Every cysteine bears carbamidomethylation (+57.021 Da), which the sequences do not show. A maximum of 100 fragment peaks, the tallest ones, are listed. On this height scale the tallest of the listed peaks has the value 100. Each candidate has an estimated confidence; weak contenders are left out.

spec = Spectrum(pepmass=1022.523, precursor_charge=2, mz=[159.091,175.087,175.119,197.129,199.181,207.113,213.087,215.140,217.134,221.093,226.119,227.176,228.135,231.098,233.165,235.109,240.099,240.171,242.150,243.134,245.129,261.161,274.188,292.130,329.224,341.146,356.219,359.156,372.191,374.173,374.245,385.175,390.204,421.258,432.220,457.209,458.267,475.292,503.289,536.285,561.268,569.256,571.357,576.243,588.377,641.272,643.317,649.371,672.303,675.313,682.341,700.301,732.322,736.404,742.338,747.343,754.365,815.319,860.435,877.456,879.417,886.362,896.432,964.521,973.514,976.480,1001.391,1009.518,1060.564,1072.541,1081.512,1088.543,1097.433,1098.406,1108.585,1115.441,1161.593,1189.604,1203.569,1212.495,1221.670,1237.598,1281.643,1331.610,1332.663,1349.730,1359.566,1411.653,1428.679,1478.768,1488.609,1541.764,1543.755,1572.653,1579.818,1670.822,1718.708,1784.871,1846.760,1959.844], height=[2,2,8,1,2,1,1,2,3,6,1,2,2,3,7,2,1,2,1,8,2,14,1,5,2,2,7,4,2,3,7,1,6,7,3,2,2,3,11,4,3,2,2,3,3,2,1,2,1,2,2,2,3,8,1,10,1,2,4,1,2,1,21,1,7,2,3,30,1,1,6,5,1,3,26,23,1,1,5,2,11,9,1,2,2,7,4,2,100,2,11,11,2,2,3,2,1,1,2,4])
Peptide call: FLLELPQDDLIWEQER [almost certain]
Molecular formula: C94H142N22O29; Cleavages seen: 12 of 15; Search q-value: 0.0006
Fragment ions:
1428.679: y11+
261.161: b2+
503.289: b4+
1541.764: y12+
747.343: y5+
175.119: y1+
233.165: a2+
374.245: b3+
356.219: int. LLE
973.514: y7+
1088.543: y8+
1203.569: y9+
860.435: y6+
475.292: a4+
432.220: y3+
561.268: y4+
1670.822: y13+
159.091: imm W
341.146: int. PQD
1411.653: y11-NH3+
682.341: int. PQDDLI
569.256: int. PQDDL

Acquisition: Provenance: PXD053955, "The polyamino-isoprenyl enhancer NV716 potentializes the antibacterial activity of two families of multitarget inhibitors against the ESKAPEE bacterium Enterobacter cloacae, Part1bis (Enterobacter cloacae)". The sample is from Enterobacter cloacae. The proteins were cleaved with trypsin. The experiment used Q Exactive Plus as its mass spectrometer. These are deconvoluted peaks, so an ion of higher charge, the precursor included, can appear at its 1+ m/z.